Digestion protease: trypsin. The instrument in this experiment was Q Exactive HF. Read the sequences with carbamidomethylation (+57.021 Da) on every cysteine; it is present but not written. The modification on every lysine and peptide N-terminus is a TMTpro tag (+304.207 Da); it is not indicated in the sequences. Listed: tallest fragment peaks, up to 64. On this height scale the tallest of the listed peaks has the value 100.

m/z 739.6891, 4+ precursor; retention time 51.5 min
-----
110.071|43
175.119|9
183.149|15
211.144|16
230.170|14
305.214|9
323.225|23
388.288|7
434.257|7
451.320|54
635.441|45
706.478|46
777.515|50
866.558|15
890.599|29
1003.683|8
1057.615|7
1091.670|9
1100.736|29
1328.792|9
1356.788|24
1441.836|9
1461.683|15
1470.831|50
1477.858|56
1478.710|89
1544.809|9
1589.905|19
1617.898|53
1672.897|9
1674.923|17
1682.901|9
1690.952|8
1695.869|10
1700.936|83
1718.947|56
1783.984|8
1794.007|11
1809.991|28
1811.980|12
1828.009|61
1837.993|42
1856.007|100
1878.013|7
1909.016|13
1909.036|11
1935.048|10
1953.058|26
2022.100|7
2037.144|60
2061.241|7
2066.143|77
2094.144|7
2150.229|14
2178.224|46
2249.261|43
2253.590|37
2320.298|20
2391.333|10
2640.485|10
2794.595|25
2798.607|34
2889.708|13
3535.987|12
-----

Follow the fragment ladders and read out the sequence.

With a charge of 4+, the precursor at m/z 739.6891 amounts to 2954.727 Da as a neutral molecule.

y ions: C-terminus first, starting mass water plus a proton (19.018):
y1 451.320: +432.302 = K(+304.21)
y3 635.441: +184.121 = a gap that fits A + L/I (order open)
y4 706.478: +71.037 = A
y5 777.515: +71.037 = A
y6 890.599: +113.084 = L/I
y7 1003.683: +113.084 = L/I
y8 1100.736: +97.053 = P
Gap between the last y ion and the whole peptide (MH+): 1855.00 = residues left unassigned

b series, N-terminal residue first, counted from a proton (1.007):
b1 434.257: +433.250 = E with the terminal +304.21
b2 866.558: +432.301 = K(+304.21)
b4 1091.670: +225.112 = a gap that fits P + Q (order open)
b6 1356.788: +265.118 = a gap that fits H + Q (order open)
b7 1470.831: +114.043 = N
b8 1617.898: +147.067 = F
b9 1718.947: +101.049 = T
b10 1856.007: +137.060 = H
b11 1953.058: +97.051 = P
b12 2066.143: +113.085 = L/I

That gives EK<gap 225.112><gap 265.118>NFTHPLLAA<gap 184.121>K; these steps do not settle the rest. Mass does not tell L from I, so L stands for either.

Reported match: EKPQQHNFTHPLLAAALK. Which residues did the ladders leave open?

- PQ: calculated 225.111, observed 225.112
- QH: calculated 265.117, observed 265.118
- AL: calculated 184.121, observed 184.121
Calculated mass 2954.728 Da; observed 2954.727 Da.

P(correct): 99%
Annotation: Imm-H (110.071), int. PL-CO (183.149), int. PL (211.144), tag ion (305.214), b1 (434.257), y1 (451.320), y3 (635.441), y4 (706.478), y5 (777.515), b2 (866.558), y6 (890.599), y7 (1003.683), b4 (1091.670), y8 (1100.736), a6 (1328.792), b6 (1356.788), b7 (1470.831), a8 (1589.905), b8 (1617.898), a9 (1690.952), b9-H2O (1700.936), b9 (1718.947), a10 (1828.009), b10-H2O (1837.993), b10 (1856.007), b11-H2O (1935.048), b11 (1953.058), b12 (2066.143)